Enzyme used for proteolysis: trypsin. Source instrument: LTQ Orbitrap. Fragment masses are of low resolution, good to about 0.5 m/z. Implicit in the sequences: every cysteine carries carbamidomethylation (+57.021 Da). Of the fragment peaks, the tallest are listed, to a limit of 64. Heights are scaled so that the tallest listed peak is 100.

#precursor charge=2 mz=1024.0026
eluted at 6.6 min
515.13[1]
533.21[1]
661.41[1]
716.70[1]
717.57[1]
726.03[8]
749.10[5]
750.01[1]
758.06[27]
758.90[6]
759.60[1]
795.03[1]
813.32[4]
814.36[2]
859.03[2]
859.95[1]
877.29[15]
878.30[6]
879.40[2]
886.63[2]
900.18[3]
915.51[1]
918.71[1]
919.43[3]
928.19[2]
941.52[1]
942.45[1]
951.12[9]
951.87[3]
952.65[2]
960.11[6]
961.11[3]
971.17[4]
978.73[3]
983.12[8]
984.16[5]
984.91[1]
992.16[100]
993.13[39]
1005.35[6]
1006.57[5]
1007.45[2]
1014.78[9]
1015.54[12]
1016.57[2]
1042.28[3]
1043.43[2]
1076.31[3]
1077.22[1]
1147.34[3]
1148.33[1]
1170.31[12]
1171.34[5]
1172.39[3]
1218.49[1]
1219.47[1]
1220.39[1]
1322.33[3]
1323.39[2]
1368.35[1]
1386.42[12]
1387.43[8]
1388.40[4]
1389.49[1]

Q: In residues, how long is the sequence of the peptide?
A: 19 residues long.

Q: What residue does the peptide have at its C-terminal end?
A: Lysine, K.

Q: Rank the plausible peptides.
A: GCLSDKPAAAAKPM(ox)TQQEK - very high

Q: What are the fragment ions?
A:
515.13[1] n/a
533.21[1] n/a
661.41[1] n/a
716.70[1] n/a
717.57[1] n/a
726.03[8] n/a
749.10[5] n/a
750.01[1] n/a
758.06[27] b7+
758.90[6] b7+ M+1
759.60[1] n/a
795.03[1] n/a
813.32[4] n/a
814.36[2] n/a
859.03[2] n/a
859.95[1] n/a
877.29[15] y7+
878.30[6] y7+ M+1
879.40[2] n/a
886.63[2] n/a
900.18[3] b9+
915.51[1] n/a
918.71[1] n/a
919.43[3] n/a
928.19[2] n/a
941.52[1] n/a
942.45[1] n/a
951.12[9] b18++
951.87[3] n/a
952.65[2] n/a
960.11[6] n/a
961.11[3] n/a
971.17[4] b10+
978.73[3] n/a
983.12[8] n/a
984.16[5] n/a
984.91[1] n/a
992.16[100] n/a
993.13[39] n/a
1005.35[6] y8+
1006.57[5] n/a
1007.45[2] n/a
1014.78[9] precursor-H2O++
1015.54[12] n/a
1016.57[2] n/a
1042.28[3] b11+
1043.43[2] b11+ M+1
1076.31[3] y9+
1077.22[1] y9+ M+1
1147.34[3] y10+
1148.33[1] y10+ M+1
1170.31[12] b12+
1171.34[5] b12+ M+1
1172.39[3] n/a
1218.49[1] n/a
1219.47[1] n/a
1220.39[1] n/a
1322.33[3] n/a
1323.39[2] n/a
1368.35[1] n/a
1386.42[12] y13+
1387.43[8] y13+ M+1
1388.40[4] n/a
1389.49[1] n/a

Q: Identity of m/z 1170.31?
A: Peak m/z 1170.31 -> b12+: the first 12 residues (GCLSDKPAAAAK), charge 1+.

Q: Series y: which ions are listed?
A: y7, y8, y9, y10 and y13.

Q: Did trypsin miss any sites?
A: It has none.